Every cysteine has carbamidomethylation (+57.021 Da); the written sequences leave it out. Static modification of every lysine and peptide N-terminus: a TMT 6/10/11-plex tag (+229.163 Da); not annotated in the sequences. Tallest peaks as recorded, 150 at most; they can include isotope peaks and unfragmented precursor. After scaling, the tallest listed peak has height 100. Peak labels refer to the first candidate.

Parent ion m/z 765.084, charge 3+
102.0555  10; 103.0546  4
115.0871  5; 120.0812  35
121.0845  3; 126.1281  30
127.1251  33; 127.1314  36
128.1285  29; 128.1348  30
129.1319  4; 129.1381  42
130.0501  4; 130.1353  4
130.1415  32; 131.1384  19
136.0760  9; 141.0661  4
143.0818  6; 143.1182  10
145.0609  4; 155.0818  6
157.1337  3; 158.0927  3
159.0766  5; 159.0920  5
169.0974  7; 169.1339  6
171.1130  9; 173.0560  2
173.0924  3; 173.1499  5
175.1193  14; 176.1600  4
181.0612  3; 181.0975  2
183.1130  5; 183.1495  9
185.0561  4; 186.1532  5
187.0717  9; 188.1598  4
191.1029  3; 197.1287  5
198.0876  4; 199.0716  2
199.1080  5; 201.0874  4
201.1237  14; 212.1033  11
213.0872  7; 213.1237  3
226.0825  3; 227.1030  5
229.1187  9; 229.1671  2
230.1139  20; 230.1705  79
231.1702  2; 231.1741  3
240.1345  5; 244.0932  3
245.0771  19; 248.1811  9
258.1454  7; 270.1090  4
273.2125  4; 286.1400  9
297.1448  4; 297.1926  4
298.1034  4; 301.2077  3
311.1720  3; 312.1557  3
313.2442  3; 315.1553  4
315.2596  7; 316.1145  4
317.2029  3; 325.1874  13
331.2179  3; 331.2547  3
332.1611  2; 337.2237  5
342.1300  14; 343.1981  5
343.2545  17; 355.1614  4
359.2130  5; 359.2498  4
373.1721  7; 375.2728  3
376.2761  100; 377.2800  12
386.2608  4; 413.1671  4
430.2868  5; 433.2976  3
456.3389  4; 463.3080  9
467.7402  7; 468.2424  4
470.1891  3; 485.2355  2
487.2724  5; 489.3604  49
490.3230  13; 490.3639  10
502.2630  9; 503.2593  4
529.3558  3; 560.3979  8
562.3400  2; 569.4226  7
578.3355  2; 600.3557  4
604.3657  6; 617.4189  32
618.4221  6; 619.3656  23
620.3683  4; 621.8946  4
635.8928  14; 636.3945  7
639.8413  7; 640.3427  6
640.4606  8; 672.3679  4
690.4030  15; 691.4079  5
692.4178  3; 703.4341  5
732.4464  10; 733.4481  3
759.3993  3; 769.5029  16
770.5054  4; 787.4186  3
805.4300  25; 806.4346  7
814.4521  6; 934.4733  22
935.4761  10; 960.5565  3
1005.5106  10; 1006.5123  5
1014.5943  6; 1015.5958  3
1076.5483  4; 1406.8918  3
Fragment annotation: 376.2761 is y1 | 489.3604 is y2 | 560.3979 is y3 | 617.4189 is y4 | 732.4464 is y5 | 960.5565 is y7 | 343.2545 is b1 | 490.3230 is b2 | 619.3656 is b3 | 690.4030 is b4 | 805.4300 is b5 | 934.4733 is b6 | 1005.5106 is b7 | 1076.5483 is b8 | 359.2498 is y1-NH3 | 787.4186 is b5-H2O | 315.2596 is a1 | 212.1033 is int AAS-H2O | 230.1139 is int AAS | 240.1345 is int SGL-H2O | 244.0932 is int DGA | 258.1454 is int SGL | 286.1400 is int GLD | 298.1034 is int EAD-H2O | 316.1145 is int EAD | 373.1721 is int SGLD | 102.0555 is immonium E | 120.0812 is immonium F | 230.1705 is tag ion | 126.1281 is reporter ion | 127.1251 is reporter ion | 127.1314 is reporter ion | 128.1285 is reporter ion | 128.1348 is reporter ion | 129.1319 is reporter ion | 129.1381 is reporter ion | 130.1353 is reporter ion | 130.1415 is reporter ion | 131.1384 is reporter ion | 121.0845 is immonium F M+1 | 231.1741 is tag ion M+1 | 377.2800 is y1 M+1 | 490.3639 is y2 M+1 | 618.4221 is y4 M+1 | 620.3683 is b3 M+1 | 691.4079 is b4 M+1 | 692.4178 is b4 M+2 | 733.4481 is y5 M+1 | 806.4346 is b5 M+1 | 935.4761 is b6 M+1 | 1006.5123 is b7 M+1
Best match: LFEADEAASGLDLDGALK
Assignment confidence: confident, 99%
Also possible: none found
PTMs: only the fixed ones; Chemical formula: C96[13C]8H167N21[15N]2O34; Calculated monoisotopic mass: 2292.2255 Da; Intensity explained: 62%; Protein: Pyruvate dehydrogenase E1, alpha subunit (EHUX00137_LOCUS46395, R1B9S2); Protein's organism: Emiliania huxleyi; Measured neutral mass: 2292.230 Da

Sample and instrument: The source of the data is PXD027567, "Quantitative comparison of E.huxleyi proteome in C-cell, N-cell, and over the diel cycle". The sample derives from Emiliania huxleyi. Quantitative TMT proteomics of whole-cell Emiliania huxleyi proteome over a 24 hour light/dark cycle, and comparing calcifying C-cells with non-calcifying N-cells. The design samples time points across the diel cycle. The protease used was trypsin. These are HCD spectra acquired on Q Exactive HF.